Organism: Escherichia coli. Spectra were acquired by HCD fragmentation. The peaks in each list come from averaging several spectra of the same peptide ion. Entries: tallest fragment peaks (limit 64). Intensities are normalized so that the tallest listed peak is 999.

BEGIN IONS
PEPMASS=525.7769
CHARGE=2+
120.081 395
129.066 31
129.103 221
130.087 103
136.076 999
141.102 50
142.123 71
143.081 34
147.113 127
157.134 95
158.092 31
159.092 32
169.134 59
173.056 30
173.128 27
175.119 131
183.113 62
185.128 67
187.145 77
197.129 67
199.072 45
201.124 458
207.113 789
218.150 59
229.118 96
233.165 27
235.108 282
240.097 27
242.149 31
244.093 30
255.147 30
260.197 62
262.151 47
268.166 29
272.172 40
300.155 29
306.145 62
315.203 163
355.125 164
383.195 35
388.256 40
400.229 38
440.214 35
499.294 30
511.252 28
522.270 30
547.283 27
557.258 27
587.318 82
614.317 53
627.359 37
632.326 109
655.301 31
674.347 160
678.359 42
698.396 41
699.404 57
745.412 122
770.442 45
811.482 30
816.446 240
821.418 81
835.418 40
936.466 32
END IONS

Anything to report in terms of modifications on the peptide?
The answer is yes: formylation on S5.

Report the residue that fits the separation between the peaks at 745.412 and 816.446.
A gap of 71.034 fits alanine (A), residue mass 71.037.

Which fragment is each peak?
129.10	y1-H2O+
130.09	y1-NH3+
136.08	imm. Y
147.11	y1+
157.13	AL-CO internal
185.13	AL internal
201.12	LS(fo)-CO internal
207.11	a2+
229.12	LS(fo) internal
235.11	b2+
242.15	QL internal
260.20	y2+
300.16	ALS(fo) internal
306.15	b3+
388.26	y3+
499.29	y4-H2O+
614.32	y5-H2O+
632.33	y5+
745.41	y6+
816.45	y7+

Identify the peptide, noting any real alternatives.
AYALS(fo)EQLK (high)

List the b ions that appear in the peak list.
b2 and b3.

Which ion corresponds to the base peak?
The signal at m/z 136.076 corresponds to imm. Y, namely the immonium ion of tyrosine.

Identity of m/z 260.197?
The peak at m/z 260.197 is the ion y2+, which here means the last 2 residues (LK), charge 1+.